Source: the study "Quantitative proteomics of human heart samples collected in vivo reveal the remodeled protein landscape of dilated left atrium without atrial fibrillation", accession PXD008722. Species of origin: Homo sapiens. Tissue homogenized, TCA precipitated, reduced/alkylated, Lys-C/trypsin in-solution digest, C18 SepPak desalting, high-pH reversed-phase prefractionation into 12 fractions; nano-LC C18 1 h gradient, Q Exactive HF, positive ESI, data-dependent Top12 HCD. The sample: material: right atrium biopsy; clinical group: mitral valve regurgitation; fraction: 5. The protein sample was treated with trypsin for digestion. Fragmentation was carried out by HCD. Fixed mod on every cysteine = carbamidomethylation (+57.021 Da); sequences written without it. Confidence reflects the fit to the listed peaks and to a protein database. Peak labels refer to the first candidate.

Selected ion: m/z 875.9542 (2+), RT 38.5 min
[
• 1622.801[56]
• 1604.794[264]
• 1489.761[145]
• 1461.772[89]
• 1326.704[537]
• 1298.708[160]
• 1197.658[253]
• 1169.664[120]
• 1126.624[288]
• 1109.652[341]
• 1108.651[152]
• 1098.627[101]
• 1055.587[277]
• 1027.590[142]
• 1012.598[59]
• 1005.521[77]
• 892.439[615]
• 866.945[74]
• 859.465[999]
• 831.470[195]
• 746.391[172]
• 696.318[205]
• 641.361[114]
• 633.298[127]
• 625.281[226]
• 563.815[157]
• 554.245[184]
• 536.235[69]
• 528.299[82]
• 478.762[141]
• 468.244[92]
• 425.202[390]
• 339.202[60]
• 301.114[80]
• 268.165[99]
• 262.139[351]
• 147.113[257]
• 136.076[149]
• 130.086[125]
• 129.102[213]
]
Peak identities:
ion	m/z
y1-H2O+	129.102
y1-NH3+	130.086
imm(Y)	136.076
y1+	147.113
y2+	262.139
internal-PVA	268.165
internal-PVAA	339.202
y3+	425.202
internal-PVAAE	468.244
b8++	478.762
b9++	528.299
y4-H2O+	536.235
y4+	554.245
b10++	563.815
y5+	625.281
b5+	633.298
y6+	696.318
a7+	831.470
b7+	859.465
p-H2O++	866.945
y8+	892.439
y9+	1005.521
a9+	1027.590
b9+	1055.587
a10+	1098.627
b10+	1126.624
a11+	1169.664
b11+	1197.658
a12+	1298.708
b12+	1326.704
a13+	1461.772
b13+	1489.761
b14+	1604.794
Call: FAREEIIPVAAEYDK (confidence 0.99)
Modified residues: none
Theoretical neutral mass: 1749.8938 Da
Share of listed intensity explained: 88%
Protein: Medium-chain specific acyl-CoA dehydrogenase, mitochondrial (ACADM, P11310)
Residues: 55-69
Taxon: Homo sapiens